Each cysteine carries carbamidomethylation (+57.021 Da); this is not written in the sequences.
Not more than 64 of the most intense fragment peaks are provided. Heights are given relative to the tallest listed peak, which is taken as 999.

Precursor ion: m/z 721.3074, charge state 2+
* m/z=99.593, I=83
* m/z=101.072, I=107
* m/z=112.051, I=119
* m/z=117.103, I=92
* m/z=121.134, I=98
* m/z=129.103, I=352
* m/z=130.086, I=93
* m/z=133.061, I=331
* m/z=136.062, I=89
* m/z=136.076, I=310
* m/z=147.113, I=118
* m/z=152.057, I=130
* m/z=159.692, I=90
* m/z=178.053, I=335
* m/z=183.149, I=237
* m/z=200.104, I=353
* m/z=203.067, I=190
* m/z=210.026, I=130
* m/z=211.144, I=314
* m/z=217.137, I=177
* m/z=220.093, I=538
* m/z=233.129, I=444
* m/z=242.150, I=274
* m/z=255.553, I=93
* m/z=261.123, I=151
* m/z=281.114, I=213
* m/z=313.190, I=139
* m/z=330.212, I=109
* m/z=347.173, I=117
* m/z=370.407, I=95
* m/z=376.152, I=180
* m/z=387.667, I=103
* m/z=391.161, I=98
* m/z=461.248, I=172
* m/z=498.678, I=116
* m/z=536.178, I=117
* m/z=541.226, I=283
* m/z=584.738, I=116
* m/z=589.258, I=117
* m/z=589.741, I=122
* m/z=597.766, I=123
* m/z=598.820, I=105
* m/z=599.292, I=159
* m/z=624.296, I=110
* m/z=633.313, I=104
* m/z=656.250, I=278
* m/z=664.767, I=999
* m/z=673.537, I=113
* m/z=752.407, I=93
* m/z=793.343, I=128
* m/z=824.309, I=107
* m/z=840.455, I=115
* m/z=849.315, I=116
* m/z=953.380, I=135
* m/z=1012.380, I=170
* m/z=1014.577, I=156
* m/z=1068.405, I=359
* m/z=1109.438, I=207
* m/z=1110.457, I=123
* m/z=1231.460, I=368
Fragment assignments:
y1: 133.061
y2: 220.093
y6: 633.313
y7: 793.343
y8: 953.380
y9: 1068.405
y10: 1231.460
y11++: 664.767
b2: 211.144
b9: 1109.438
y2-NH3: 203.067
y11-NH3++: 656.250
a2: 183.149
int(PYD): 376.152
int(PYDC): 536.178
int(PYDCCK): 824.309
imm(Y): 136.076
First choice: IPYDCCKDGISN
Match probability: 99%
Chemical formula: C59H92N16O22S2
Calculated monoisotopic mass: 1440.6014 Da
Precursor error: -0.8 ppm
Share of listed intensity explained: 43%
Cleavages seen: 9 of 11
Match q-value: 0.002
Source protein: Formate acetyltransferase (pflB, Q99WZ7)
Measured neutral mass: 1440.600 Da

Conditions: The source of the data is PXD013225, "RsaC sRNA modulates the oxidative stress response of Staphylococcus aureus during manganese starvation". Source organism: Staphylococcus aureus. Digestion of the proteins employed trypsin.